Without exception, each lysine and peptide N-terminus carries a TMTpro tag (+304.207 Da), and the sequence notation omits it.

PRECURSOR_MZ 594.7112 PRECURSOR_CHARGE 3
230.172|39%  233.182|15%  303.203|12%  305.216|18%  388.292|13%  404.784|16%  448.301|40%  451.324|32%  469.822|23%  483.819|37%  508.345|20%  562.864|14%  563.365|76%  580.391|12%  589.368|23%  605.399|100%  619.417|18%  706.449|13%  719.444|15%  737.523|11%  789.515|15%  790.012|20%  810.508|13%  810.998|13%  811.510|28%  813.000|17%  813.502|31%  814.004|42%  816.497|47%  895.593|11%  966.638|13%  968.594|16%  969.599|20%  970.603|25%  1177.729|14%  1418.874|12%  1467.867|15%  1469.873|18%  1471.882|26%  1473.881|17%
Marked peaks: y1 +K at 451.32, y2 +G at 508.35, y3 +P at 605.40, y3²⁺ at 303.20, y4 +N at 719.44, y5 +P at 816.50, b1 +K at 737.52, b2²⁺ +A at 404.78, b3 +S at 895.59, b3²⁺ at 448.30, b4 +A at 966.64, b4²⁺ at 483.82, b6 +PN at 1177.73, b6²⁺ at 589.37, whole tag at 305.22
Candidate sequences:
1) KASAPNPGK (0.99)
Modifications: only the fixed ones; Formula: C61[13C]21H139N15[15N]6O21; Protein's organism: Mus musculus; Observed mass: 1781.112 Da

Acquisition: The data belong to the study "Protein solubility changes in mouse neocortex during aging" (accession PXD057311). Organism: Mus musculus. Sample details: run type: fraction series; material: neocortex; fraction: basic pH fraction 20. Proteins were digested with trypsin. Instrument and fragmentation method: Orbitrap Exploris 480, HCD.